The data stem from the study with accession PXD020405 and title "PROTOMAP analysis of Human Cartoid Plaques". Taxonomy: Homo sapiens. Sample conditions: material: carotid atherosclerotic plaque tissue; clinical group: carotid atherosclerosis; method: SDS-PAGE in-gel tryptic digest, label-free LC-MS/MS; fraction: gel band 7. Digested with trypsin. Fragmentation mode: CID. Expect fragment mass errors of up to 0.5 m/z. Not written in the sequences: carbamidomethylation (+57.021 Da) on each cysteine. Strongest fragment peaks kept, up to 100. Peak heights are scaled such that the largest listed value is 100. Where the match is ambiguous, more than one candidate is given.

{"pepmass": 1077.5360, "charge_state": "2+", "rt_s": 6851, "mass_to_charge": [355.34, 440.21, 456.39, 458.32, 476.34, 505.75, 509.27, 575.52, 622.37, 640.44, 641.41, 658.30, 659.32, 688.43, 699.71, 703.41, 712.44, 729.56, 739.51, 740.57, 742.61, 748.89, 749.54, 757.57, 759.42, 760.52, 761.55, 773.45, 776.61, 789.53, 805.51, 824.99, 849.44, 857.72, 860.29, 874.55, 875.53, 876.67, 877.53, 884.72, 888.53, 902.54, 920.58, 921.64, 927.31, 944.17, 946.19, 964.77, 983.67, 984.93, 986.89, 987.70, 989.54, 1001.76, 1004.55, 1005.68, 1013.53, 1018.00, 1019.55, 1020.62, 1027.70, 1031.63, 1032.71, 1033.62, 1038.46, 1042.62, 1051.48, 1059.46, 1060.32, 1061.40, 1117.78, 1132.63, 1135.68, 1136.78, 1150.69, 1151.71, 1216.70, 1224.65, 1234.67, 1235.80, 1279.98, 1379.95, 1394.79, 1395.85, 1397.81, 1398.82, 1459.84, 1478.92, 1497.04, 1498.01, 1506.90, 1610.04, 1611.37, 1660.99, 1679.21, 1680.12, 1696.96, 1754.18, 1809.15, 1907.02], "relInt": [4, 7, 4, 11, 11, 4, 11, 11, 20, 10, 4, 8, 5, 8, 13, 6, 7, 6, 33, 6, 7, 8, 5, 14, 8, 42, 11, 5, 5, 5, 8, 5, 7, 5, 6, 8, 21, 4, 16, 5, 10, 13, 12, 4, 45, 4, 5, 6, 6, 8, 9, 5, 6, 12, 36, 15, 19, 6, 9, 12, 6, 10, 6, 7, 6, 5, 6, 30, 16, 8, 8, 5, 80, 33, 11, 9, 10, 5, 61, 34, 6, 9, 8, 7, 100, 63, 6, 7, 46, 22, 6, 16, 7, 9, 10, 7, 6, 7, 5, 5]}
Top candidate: EGDVGSLVYVMEDGKVEVTK
Certainty: high
Other contenders: -
Chemical formula: C93H152N22O34S; Calculated monoisotopic mass: 2153.0562 Da; Share of listed intensity explained: 71%; Species: Homo sapiens; Measured neutral mass: 2153.057 Da; Residues the ladder does not order: E1-G2, E17-V18, T19-K20
Explained peaks: 440.21 [b5-H2O+]; 458.32 [b5+]; 476.34 [y4+]; 575.52 [y5+]; 640.44 [b7-H2O+]; 641.41 [b7-H2O+ isotope]; 658.30 [b7+]; 699.71 [y12++]; 703.41 [y6+]; 729.56 [a8+]; 739.51 [b8-H2O+]; 740.57 [b8-H2O+ isotope]; 742.61 [y7-H2O+]; 757.57 [b8+]; 760.52 [y7+]; 761.55 [y7+ isotope]; 805.51 [y14++]; 857.72 [y8-H2O+]; 875.53 [y8+]; 876.67 [y8+ isotope]; 877.53 [y16++]; 902.54 [b9-H2O+]; 920.58 [b9+]; 921.64 [b9+ isotope]; 927.31 [y17++]; 984.93 [y18++]; 1001.76 [b10-H2O+]; 1004.55 [y9+]; 1005.68 [y9+ isotope]; 1019.55 [b10+]; 1117.78 [y10-H2O+]; 1132.63 [b11-H2O+]; 1135.68 [y10+]; 1136.78 [y10+ isotope]; 1150.69 [b11+]; 1151.71 [b11+ isotope]; 1216.70 [y11-H2O+]; 1234.67 [y11+]; 1235.80 [y11+ isotope]; 1394.79 [b13+]; 1395.85 [b13+ isotope]; 1397.81 [y12+]; 1398.82 [y12+ isotope]; 1478.92 [y13-H2O+]; 1497.04 [y13+]; 1498.01 [y13+ isotope]; 1610.04 [y14+]; 1660.99 [b16-H2O+]; 1696.96 [y15+]; 1754.18 [y16+]; 1907.02 [b18+]